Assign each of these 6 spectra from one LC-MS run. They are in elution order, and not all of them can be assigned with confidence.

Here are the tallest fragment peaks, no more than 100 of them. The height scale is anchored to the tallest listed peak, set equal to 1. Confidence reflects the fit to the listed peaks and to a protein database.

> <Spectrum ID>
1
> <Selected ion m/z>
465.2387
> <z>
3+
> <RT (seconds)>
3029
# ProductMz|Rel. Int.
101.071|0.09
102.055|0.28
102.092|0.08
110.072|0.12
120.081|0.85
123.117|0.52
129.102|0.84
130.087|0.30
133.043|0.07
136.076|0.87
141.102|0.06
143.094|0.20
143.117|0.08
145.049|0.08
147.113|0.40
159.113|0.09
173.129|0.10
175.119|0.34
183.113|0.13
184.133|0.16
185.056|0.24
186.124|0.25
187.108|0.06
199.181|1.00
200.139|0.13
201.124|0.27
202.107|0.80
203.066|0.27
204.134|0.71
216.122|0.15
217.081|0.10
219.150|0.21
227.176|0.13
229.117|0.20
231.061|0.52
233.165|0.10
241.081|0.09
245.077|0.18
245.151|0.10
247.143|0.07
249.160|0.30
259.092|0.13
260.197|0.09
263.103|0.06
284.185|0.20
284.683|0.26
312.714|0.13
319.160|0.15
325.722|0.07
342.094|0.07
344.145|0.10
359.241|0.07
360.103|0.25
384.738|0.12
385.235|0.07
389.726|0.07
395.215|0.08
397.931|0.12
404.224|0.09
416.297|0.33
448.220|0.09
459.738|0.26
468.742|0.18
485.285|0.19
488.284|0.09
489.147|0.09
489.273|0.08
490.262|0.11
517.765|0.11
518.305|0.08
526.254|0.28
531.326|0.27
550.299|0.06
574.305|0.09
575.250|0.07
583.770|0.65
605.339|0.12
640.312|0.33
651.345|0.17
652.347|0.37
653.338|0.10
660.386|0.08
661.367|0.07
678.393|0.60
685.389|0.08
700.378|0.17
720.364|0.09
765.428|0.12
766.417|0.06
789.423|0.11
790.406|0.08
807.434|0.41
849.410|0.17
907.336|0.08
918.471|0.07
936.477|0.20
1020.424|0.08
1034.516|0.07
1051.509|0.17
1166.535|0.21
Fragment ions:
y1 +K: 147.11
y2 +L: 260.20
y3 +R: 416.30
y4 +D: 531.33
y5 +F: 678.39
y6 +E: 807.43
y6^2: 404.22
y7 +E: 936.48
y7^2: 468.74
y8 +D: 1051.51
y8^2: 526.25
y9 +D: 1166.54
y9^2: 583.77
y10^2 +I: 640.31
b2 +II: 227.18
y1-18: 129.10
y1-17: 130.09
y3-17^2: 200.14
y5-18: 660.39
y5-17: 661.37
y6-18: 789.42
y6-17: 790.41
y6-18^2: 395.22
y7-18: 918.47
y7-18^2: 459.74
y9-17^2: 575.25
a2: 199.18
internal DDE-18: 342.09
internal IDD: 344.15
internal DDE: 360.10
internal DDEE: 489.15
Imm-E: 102.06
Imm-F: 120.08
Likeliest peptide: IIDDEEFDRLK at M+1
Confidence in the match: near certain, 99%
Modified residues: none
Protein: Uncharacterized protein (Esi_0163_0075, D7FM52)

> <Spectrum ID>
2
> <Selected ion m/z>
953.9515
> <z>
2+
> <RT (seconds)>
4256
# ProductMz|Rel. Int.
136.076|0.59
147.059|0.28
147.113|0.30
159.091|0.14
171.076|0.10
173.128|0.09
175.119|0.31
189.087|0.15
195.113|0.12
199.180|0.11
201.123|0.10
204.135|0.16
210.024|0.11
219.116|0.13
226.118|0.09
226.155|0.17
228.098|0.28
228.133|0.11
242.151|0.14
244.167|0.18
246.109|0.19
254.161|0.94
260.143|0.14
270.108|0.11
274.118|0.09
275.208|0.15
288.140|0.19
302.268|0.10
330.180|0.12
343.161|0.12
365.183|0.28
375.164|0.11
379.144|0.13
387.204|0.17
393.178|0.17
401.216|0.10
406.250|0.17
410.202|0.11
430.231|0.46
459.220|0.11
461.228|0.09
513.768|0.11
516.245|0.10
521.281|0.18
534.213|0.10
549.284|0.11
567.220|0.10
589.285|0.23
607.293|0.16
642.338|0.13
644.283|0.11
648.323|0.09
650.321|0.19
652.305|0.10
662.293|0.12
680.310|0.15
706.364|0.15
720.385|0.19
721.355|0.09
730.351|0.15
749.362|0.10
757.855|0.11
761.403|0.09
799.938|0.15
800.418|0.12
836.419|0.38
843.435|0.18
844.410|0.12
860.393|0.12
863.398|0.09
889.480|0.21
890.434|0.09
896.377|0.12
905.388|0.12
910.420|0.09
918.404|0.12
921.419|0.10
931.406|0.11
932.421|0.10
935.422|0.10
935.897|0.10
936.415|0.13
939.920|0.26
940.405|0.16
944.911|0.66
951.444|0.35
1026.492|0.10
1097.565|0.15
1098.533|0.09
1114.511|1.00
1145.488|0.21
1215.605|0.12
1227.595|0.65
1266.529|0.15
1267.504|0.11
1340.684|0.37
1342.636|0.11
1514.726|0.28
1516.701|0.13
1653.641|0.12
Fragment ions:
y1 +K: 147.11
y2 +K: 275.21
y3 +M: 406.25
y4 +D: 521.28
y5 +E: 650.32
y7 +SV: 836.42
y8 +D: 951.44
y9 +Y: 1114.51
y10 +I: 1227.60
y11 +L: 1340.68
y12 +C[Propionamide]: 1514.73
y12^2: 757.86
b2 +ST: 189.09
b3 +G: 246.11
b4 +F: 393.18
b5 +C[Propionamide]: 567.22
b6 +L: 680.31
y12-17^2: 749.36
b2-18: 171.08
b3-18: 228.10
b4-18: 375.16
b6-18: 662.29
a4: 365.18
internal GFC[Propionamide]: 379.14
Imm-Y: 136.08
Likeliest peptide: STGFC[Propionamide]LIYDSVEDMKK
Confidence in the match: very likely, 90%
Modified residues: propionamide on C5
Protein: 40S ribosomal protein S24 (Esi_0002_0192, D7FQ68)

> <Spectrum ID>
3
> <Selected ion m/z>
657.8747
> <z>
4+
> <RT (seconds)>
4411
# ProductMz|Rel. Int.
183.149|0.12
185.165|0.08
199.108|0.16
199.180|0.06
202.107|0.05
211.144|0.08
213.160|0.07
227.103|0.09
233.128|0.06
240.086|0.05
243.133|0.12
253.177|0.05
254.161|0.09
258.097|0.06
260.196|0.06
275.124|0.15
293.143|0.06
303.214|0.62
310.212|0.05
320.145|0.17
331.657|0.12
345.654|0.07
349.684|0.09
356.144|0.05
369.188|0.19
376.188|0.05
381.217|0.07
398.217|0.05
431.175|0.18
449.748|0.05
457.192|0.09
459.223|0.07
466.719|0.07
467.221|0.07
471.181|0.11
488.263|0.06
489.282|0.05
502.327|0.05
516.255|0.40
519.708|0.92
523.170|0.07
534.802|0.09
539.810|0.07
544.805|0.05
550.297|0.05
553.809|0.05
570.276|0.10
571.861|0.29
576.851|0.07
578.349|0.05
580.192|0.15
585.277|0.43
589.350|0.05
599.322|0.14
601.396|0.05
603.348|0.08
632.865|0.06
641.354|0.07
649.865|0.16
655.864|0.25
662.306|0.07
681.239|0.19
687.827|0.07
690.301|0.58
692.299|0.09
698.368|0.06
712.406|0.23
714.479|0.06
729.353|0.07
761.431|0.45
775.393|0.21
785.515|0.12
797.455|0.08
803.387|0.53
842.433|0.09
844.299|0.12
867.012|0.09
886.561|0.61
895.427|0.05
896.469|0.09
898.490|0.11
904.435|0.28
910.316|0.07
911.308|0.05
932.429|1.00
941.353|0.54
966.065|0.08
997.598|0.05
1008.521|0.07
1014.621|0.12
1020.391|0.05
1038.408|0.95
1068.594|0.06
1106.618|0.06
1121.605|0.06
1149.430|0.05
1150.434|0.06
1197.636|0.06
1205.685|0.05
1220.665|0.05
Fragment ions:
y2 +KR: 303.21
y6: 761.43
y6^2: 381.22
y7 +H: 898.49
y7^2: 449.75
y9 +GL: 1068.59
y9^2: 534.80
y10 +E: 1197.64
y10^2: 599.32
y11^2 +I: 655.86
y12^2 +I: 712.41
y15^2 +PIV: 867.01
y15^3: 578.35
y17^2 +PT: 966.07
b2 +TP: 199.11
b4 +EE: 457.19
b5 +I: 570.28
b6 +K: 698.37
b6^2: 349.68
b7^2 +P: 398.22
b8 +T: 896.47
b10 +PI: 1106.62
b10^2: 553.81
b11 +V: 1205.69
b11^2: 603.35
b9-18^2: 488.26
b10-18^2: 544.81
internal PIV: 310.21
internal PEE: 356.14
internal PFVD: 459.22
Likeliest peptide: TPEEIKPTPIVIIEGLHPFVDKR
Confidence in the match: near certain, 99%
Modified residues: none
Protein: Phosphoribulokinase (PRK, D8LBI0)

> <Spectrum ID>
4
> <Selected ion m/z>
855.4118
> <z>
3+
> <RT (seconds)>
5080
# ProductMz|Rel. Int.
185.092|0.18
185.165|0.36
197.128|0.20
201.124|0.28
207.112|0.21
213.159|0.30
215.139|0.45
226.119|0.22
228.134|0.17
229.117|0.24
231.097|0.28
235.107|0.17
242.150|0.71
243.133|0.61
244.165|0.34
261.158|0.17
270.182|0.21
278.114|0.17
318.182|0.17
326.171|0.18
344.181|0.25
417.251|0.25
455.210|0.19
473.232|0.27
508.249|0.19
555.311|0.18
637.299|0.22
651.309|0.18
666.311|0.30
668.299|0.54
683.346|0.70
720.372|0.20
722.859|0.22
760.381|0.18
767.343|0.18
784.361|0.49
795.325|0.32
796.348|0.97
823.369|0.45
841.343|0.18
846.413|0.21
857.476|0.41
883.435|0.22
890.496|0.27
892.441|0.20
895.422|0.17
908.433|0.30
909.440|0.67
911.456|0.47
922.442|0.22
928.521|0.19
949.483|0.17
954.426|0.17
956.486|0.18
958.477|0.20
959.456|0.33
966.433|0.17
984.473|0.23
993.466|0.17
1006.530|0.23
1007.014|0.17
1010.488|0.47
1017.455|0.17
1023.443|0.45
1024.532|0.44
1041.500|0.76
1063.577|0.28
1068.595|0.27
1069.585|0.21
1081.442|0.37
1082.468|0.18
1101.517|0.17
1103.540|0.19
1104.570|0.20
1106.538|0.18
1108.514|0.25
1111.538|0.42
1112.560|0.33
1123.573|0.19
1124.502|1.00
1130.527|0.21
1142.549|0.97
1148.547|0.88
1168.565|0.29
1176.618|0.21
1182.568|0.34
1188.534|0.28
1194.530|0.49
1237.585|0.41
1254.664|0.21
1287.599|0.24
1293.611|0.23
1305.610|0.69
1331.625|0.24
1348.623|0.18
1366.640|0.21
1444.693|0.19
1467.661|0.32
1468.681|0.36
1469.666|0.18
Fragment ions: none
Likeliest peptide: unassigned

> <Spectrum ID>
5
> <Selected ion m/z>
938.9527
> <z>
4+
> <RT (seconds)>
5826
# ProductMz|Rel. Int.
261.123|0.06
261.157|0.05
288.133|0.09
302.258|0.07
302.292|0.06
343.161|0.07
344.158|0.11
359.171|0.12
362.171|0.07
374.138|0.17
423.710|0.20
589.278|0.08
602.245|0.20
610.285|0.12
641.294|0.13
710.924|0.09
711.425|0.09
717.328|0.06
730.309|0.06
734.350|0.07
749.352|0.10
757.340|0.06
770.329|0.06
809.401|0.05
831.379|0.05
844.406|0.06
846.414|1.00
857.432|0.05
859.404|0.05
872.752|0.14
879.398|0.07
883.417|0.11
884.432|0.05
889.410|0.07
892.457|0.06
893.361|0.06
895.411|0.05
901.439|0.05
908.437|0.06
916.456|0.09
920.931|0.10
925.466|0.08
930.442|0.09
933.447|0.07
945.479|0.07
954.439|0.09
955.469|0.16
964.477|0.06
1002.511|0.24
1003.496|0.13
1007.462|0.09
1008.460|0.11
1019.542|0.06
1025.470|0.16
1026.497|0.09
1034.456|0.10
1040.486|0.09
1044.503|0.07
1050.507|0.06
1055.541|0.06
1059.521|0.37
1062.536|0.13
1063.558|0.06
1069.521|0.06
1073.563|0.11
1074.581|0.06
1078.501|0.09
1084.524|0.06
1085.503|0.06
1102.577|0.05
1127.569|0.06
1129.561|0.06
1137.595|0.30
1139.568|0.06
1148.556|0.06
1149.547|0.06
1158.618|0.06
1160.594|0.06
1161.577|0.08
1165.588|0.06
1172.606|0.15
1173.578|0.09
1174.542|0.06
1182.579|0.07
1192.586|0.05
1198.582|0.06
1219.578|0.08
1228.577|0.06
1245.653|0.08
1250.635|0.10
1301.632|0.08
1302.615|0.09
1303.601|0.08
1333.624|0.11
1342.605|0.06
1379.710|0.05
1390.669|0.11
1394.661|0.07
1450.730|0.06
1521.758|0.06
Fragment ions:
y6: 749.35
y7 +P: 846.41
y7^2: 423.71
y8 +V: 945.48
y9 +G: 1002.51
y10 +G: 1059.52
y11 +L: 1172.61
b2 +TW: 288.13
b3 +A: 359.17
b6 +FVE: 734.35
b8 +YG: 954.44
b9 +A: 1025.47
b7-18: 879.40
b9-18: 1007.46
internal PEM[Oxidation]: 374.14
internal PEM[Oxidation]VE: 602.25
b9-18 13C: 1008.46
Likeliest peptide: TWAFVEYGAPEM[Oxidation]VEPAIAGSESLELGGVPC[Carbamidomethyl]TVE[Methyl]AR
Confidence in the match: long shot, 30%

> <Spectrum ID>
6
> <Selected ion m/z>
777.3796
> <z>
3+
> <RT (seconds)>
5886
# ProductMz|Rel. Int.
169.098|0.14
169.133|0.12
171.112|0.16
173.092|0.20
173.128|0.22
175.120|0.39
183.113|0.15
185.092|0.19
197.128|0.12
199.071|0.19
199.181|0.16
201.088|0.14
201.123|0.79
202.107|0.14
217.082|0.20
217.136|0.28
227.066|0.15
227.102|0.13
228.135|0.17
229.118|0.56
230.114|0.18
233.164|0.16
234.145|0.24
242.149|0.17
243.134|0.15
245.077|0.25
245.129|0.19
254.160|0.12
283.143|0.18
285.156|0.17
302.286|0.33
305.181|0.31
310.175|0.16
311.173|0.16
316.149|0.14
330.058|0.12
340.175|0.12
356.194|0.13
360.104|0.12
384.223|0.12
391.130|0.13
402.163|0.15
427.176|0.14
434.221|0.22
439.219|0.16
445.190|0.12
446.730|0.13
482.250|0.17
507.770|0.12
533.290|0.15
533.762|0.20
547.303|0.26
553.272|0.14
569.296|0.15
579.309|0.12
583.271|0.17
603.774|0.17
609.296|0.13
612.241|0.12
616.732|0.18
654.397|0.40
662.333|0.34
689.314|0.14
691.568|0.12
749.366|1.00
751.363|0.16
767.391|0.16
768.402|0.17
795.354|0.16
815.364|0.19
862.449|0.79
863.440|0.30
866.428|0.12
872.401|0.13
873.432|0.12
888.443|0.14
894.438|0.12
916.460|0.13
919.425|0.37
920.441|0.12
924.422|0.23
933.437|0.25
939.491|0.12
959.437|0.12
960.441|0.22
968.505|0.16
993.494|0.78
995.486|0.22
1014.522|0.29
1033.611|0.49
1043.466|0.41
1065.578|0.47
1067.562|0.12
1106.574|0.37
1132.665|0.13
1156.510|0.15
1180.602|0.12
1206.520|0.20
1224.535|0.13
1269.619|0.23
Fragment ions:
y2 +SK: 234.15
y3 +A: 305.18
y4 +E: 434.22
y5 +L: 547.30
y6 +D: 662.33
y7 +S: 749.37
y8 +L: 862.45
y9 +M: 993.49
y10 +L: 1106.57
y11 +Y: 1269.62
b2 +EV: 229.12
b8: 960.44
b10 +TY: 1224.54
b3-18: 310.18
b4-18: 439.22
b9-18: 1043.47
b10-18: 1206.52
a2: 201.12
internal VES: 316.15
internal ESC[Propionamide]: 391.13
internal SDLE: 445.19
Likeliest peptide: EVVESC[Propionamide]ELTYLMLSDLEASK
Confidence in the match: likely, 70%

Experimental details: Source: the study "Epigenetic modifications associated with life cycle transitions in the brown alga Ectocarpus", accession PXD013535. This sample is of Ectocarpus siliculosus origin. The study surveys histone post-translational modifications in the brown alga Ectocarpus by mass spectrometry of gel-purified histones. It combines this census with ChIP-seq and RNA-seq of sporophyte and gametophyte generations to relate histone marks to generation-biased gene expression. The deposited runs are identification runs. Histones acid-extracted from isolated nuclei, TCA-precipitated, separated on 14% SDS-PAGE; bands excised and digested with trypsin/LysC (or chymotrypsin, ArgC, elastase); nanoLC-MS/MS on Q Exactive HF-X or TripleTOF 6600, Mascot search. Experimental condition: strain: Ec32; material: histones from isolated nuclei; extract: acid-extracted histones, SDS-PAGE gel band, protease digest. Digestion: trypsin. Setup: Q Exactive HF-X, HCD.